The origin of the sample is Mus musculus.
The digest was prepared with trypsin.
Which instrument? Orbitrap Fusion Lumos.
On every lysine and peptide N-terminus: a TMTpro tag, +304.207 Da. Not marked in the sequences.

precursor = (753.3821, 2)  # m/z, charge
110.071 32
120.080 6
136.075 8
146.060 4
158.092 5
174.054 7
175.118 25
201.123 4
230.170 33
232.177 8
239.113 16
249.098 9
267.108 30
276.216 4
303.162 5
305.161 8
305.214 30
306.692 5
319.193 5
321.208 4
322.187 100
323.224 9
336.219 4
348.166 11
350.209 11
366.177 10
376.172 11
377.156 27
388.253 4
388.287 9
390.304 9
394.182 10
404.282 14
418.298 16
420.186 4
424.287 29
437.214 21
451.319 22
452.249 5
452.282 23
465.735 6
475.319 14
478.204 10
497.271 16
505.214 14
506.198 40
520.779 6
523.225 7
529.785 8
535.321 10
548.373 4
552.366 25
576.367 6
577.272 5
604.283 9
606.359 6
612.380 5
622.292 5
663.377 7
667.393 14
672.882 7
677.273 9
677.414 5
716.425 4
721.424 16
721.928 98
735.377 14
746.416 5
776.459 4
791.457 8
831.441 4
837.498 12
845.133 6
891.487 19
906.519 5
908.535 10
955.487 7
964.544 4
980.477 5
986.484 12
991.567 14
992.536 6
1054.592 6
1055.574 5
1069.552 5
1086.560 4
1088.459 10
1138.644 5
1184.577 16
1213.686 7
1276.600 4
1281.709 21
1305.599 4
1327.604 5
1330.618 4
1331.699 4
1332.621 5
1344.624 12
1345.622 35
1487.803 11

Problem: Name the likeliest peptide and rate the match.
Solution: LGTTNYDDFR
P(correct): 99%

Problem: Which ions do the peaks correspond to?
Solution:
120.080: imm. F
136.075: imm. Y
158.092: y1-NH3
175.118: y1
305.161: y2-NH3
305.214: cleaved tag
322.187: y2
390.304: a1
418.298: b1
420.186: y3-NH3
437.214: y3
475.319: b2
548.373: a3
576.367: b3
677.414: b4
791.457: b5
1069.552: b7
1088.459: y9
1184.577: b8